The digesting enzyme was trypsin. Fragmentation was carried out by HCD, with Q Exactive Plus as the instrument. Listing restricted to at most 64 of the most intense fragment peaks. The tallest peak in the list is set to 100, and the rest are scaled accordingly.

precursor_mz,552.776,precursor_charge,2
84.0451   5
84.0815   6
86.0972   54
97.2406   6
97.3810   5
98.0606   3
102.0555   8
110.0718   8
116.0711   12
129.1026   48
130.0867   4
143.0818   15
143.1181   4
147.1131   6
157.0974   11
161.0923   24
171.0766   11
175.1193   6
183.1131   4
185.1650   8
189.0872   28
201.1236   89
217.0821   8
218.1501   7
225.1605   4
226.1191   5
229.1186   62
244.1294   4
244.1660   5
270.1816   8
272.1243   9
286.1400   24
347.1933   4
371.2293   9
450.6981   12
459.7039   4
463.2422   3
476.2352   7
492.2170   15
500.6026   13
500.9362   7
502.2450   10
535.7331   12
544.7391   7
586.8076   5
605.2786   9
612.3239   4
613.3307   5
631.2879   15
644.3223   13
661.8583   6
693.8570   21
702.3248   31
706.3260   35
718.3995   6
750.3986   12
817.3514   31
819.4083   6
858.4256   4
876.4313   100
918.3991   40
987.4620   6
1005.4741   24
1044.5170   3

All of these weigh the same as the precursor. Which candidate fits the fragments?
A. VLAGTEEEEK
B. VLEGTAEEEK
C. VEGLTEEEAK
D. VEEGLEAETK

C; VEGLTEEEAK. Count the b and y ions that match: 2 for A, 4 for B, 11 for C and 4 for D.

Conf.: confident, 99%
Peak assignments: imm E-H2O = 84.0451, imm K-NH3 = 84.0815, imm L/I = 86.0972, imm E = 102.0555, y1-H2O = 129.1026, y1-NH3 = 130.0867, y1 = 147.1131, a2 = 201.1236, y2 = 218.1501, b2 = 229.1186, b3 = 286.1400, y3 = 347.1933, y4 = 476.2352, y5 = 605.2786, y6 = 706.3260, y7 = 819.4083, y8-H2O = 858.4256, y8 = 876.4313, y9-H2O = 987.4620, y9 = 1005.4741
Probable co-eluting peptide: STTDAEC(+125.05)VR, charge 2, m/z 553.74; its peaks: y1 = 175.1193, b2 = 189.0872, y3 = 502.2450, y4 = 631.2879, y5 = 702.3248, y6 = 817.3514, y7 = 918.3991